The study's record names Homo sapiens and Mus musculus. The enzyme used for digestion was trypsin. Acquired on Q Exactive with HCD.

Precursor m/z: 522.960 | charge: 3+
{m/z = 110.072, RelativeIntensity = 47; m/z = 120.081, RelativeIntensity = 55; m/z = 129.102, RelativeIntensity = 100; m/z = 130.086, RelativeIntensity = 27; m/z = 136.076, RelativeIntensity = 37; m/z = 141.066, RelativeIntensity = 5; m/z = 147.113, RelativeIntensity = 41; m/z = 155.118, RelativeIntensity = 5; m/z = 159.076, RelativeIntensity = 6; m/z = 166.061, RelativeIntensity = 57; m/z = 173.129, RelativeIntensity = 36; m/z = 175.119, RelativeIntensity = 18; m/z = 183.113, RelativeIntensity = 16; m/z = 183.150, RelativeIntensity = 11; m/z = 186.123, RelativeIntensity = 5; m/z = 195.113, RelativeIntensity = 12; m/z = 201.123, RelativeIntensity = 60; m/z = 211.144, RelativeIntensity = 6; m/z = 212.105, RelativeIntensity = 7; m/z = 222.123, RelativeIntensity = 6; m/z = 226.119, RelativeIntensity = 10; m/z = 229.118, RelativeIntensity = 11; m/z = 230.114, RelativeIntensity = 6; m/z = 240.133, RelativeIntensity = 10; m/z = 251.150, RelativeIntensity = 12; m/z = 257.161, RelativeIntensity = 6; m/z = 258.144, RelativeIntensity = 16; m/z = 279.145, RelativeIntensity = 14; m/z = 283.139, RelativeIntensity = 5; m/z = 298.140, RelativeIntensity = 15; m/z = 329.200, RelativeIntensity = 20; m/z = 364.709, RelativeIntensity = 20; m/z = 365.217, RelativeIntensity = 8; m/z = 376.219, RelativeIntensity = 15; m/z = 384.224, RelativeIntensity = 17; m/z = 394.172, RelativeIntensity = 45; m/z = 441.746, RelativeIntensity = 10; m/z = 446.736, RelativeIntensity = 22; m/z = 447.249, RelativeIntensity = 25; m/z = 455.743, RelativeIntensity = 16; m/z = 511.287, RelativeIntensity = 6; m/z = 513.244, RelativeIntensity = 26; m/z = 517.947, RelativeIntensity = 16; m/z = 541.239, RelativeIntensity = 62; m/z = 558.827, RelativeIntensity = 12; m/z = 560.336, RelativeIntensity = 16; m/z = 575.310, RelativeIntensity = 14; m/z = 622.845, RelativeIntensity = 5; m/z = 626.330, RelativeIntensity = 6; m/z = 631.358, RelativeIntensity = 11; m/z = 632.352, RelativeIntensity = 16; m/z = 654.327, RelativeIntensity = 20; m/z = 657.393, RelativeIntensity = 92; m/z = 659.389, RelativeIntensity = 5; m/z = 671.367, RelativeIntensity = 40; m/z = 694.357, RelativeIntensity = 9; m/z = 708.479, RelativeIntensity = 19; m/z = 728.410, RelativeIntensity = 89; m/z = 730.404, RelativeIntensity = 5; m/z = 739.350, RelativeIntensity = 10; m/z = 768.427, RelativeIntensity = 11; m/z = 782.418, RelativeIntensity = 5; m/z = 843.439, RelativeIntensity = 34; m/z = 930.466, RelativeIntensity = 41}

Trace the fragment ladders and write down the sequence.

Precursor record: m/z 522.960 | charge 3+ | neutral mass 1565.858 Da.

Beginning at water plus a proton (19.018), read the y ions from the C-terminus:
y1 147.113: +128.095 = K
y3 376.219: +229.106 = a gap (could be Q + T, in either order)
y5 560.336: +184.117 = a gap (could be A + L/I, in either order)
y6 657.393: +97.057 = P
What is left from the last y ion to MH+: 909.47 = unidentified residues

For the b series, read from the N-terminus and start from a proton (1.007):
b1 166.061: +165.054 = H with the terminal +27.99
b2 279.145: +113.084 = L/I
b3 394.172: +115.027 = D
b4 541.239: +147.067 = F
b5 654.327: +113.088 = L/I
b6 782.418: +128.091 = K

b 782.418 plus y 657.393 differs from the neutral mass plus two protons by 128.06 = Q

Combined: [+27.9949]-HLDFLKQP[gap 184.117][gap 229.106]K. These steps give only the mass of each gap. Each L may be isoleucine.

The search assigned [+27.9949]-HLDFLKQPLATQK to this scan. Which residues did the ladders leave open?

184.117: LA, 184.121 by calculation
229.106: TQ, 229.106 by calculation
Total: 1565.857 Da calculated, 1565.858 Da from the precursor.

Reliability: good
Peak assignments: imm. H 110.072; imm. F 120.081; y1-H2O 129.102; y1-NH3 130.086; y1 147.113; b1 166.061; internal PL-CO 183.150; internal LD-CO 201.123; internal PL 211.144; internal TQ-H2O 212.105; internal QP 226.119; internal LD 229.118; internal TQ 230.114; a2 251.150; y2-H2O 257.161; y2-NH3 258.144; b2 279.145; y6^2 329.200; y3 376.219; y7-H2O^2 384.224; b3 394.172; b7-H2O^2 446.736; b7^2 455.743; internal PLATQ 511.287; a4 513.244; b4 541.239; y5 560.336; a5 626.330; b5 654.327; y6 657.393; y7-NH3 768.427; b6 782.418